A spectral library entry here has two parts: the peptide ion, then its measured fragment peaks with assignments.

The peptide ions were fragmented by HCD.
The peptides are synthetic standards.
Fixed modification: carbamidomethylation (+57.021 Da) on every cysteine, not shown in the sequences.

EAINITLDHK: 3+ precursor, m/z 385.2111
110.071 107 immonium H
129.102 46 y1-18
147.113 63 y1
155.081 462
155.118 48
156.075 58
157.133 114 int(AI-28)
173.092 79 a2
175.118 78
183.076 166 b2-18
183.112 96
185.128 39 int(AI)
187.144 116 int(IT-28)
200.139 545 int(IN-28)
201.087 61 b2
211.107 64
215.138 71 int(IT)
228.134 495 int(IN)
253.093 101 int(DH)
266.160 168 y2-18
268.165 157
284.171 512 y2
296.161 121 b3-18
298.164 38 y5-18^2
299.170 39 int(AIN)
305.828 173
307.169 130 y5^2
324.908 113
325.906 40
329.180 39 int(NIT)
354.704 42 y6-18^2
363.711 92 y6^2
365.182 114
366.177 104 int(LDH)
368.703 89
374.193 43
381.186 73 y3-18
382.206 39
398.222 61
399.198 226 y3
403.711 40
409.713 37
410.202 108 b4-18
412.219 140 y7-17^2
417.211 37
420.731 221 y7^2
425.239 39
426.214 58
428.214 82 b4
439.227 50
467.224 79 int(TLDH)
468.760 50 y8-17^2
477.276 90 y8^2
485.237 53
494.271 125 y4-18
512.281 430 y4
523.282 61 b5-18
595.319 142 y5-18
613.329 999 y5
726.413 172 y6
736.399 78
823.432 48 y7-17
840.455 159 y7
851.431 47
Estimated probability: 0.99

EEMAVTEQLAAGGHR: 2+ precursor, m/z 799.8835
104.053 179 immonium M
109.719 61
110.071 232 immonium H
121.780 72
131.275 74
136.076 81
143.221 89
149.734 84
175.119 452 y1
178.227 116
231.097 298 a2
249.046 169
259.092 539 b2
266.200 154
296.126 146
309.969 168
362.557 164
365.281 161
372.122 437 b3-18
381.455 152
390.136 257 b3
406.725 170
426.220 165 y4
445.637 153
470.275 171
568.294 399 y6
625.869 151
633.897 172
638.194 162
809.436 276 y8
816.921 175
938.474 208 y9
1039.519 999 y10
1043.391 154
1138.588 437 y11
1222.777 151
1249.425 170
1326.680 168
1333.290 177
1338.452 167
1387.632 181
1443.397 173
1447.297 163
1462.535 159
1478.322 165
1541.923 170
Estimated probability: 0.99

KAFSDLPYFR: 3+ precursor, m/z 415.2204
129.103 19
175.119 22 y1
233.128 26 int(PY-28)
261.123 13 int(PY)
291.655 902 y4^2
308.675 21
317.681 12
322.187 93 y2
347.208 18 b3
348.197 16 y5^2
421.172 14 int(AFSD)
434.240 10 b4
460.292 12
463.218 21 int(FSDL)
485.250 307 y3
508.325 19
513.246 23
531.256 50 b5-18
532.251 24
549.266 841 b5
565.275 17 y4-17
574.787 12
582.303 999 y4
634.356 34 a6
644.341 47 b6-18
662.350 314 b6
Estimated probability: 0.99

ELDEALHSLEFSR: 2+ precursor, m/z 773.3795
102.055 53 a1
110.071 365 immonium H
120.081 42 immonium F
158.092 47 y1-17
175.119 201 y1
197.128 208
201.087 80 int(EA)
201.122 51 int(SL)
215.139 506 a2
217.081 47 int(DE-28)
223.156 39 int(LH-28)
225.098 114 int(HS)
225.123 213 b2-18
229.117 84 int(LD)
234.123 30
243.133 95 b2
245.076 419 int(DE)
245.120 63
251.150 100 int(LH)
262.151 79 y2
298.103 34 int(DEA-18)
316.113 353 int(DEA)
320.171 31 int(LHS-18)
322.188 40 int(ALH)
330.165 68 a3
338.182 55 int(LHS)
340.149 318 b3-18
358.160 134 b3
384.177 37
392.192 75 y3-17
409.218 291 y3
429.212 193 y7-18^2
438.222 286 y7^2
441.195 39
445.155 59
451.174 33
467.224 83 int(HSLE)
469.191 117 b4-18
487.203 65 b4
520.249 30 y4-18
538.261 177 y4
540.228 80 b5-18
558.241 90 b5
585.799 38 y10-18^2
614.294 41
651.344 287 y5
652.331 74
720.367 78 y6-18
738.377 999 y6
748.363 51
764.373 30 parent-18^2
780.385 34 a7
808.388 37 b7
857.425 102 y7-18
858.412 100 y7-17
875.435 979 y7
877.405 30 b8-18
895.416 47 b8
970.510 36 y8-18
988.519 395 y8
1059.555 272 y9
1170.604 38
1188.594 135 y10
1303.626 218 y11
Estimated probability: 0.99

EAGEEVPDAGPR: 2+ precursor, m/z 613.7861
155.082 24 int(GP)
159.076 12 int(GE-28)
173.092 126 a2
183.077 124 b2-18
187.072 391 int(GE)
201.087 252 b2
201.123 15 int(EV-28)
205.083 14
212.103 55
229.119 18 int(EV)
240.099 26 b3-18
258.109 94 b3
259.091 44 int(EE)
272.172 41 y2
298.104 103 int(GEE-18)
306.659 57 y6^2
316.114 270 int(GEE)
329.194 180 y3
340.149 18 int(EEV-18)
341.146 77 int(PDAG)
356.193 24 y7^2
358.161 40 int(EEV)
359.157 39 a4
369.141 399 b4-18
387.150 276 b4
397.173 40
400.231 253 y4
411.187 18
415.183 133 int(GEEV)
420.716 22 y8^2
441.199 14 int(EVPD)
452.176 12
458.225 12
468.210 35
470.189 33
480.173 106
485.236 24 y9^2
486.221 67
488.200 18 a5
498.184 999 b5-18
504.743 45 y10-18^2
513.747 122 y10^2
515.258 65 y5
516.194 272 b5
533.235 15
549.266 64 y11^2
551.246 66
554.256 11
561.226 12
569.257 199
570.250 63
579.242 92
587.268 138
594.299 11 y6-18
595.777 56
597.253 673 b6-18
604.782 220 parent-18^2
711.380 687 y7
822.412 18 y8-18
827.344 24 b8
840.422 546 y8
898.383 25 b9
969.467 59 y9
1026.487 279 y10
Estimated probability: 0.99